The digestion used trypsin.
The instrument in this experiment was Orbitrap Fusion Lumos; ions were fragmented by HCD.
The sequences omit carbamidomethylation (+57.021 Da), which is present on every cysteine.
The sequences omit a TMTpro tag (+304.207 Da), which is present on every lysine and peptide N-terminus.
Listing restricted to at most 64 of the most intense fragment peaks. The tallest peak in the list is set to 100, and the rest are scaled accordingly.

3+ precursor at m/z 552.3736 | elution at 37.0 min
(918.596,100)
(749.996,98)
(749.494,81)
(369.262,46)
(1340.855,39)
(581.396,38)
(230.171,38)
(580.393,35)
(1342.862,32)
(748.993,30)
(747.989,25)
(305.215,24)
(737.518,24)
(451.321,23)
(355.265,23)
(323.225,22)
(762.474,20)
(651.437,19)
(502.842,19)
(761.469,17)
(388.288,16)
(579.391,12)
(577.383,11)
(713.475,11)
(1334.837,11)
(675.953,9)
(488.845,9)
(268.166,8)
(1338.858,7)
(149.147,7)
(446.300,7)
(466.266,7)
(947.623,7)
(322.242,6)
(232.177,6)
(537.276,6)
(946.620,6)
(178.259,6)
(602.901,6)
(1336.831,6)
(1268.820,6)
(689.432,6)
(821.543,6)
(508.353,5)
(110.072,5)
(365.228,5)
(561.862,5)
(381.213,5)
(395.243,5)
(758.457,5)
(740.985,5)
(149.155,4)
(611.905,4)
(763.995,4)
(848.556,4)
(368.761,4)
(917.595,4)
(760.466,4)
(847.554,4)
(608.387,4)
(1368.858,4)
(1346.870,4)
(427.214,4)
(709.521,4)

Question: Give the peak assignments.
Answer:
- int(PGL), 268.17
- tag ion, 305.22
- b1^2, 369.26
- b3^2, 446.30
- y1, 451.32
- b4^2, 502.84
- b6^2, 602.90
- y3, 651.44
- a1, 709.52
- b1, 737.52
- y5, 821.54
- y6, 918.60

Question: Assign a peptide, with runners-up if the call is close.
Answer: KPGLVTK
Certainty: 98%

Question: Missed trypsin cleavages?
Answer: Zero.

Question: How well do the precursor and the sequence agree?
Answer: Against the calculated m/z of 552.3727, the error is +1.6 ppm.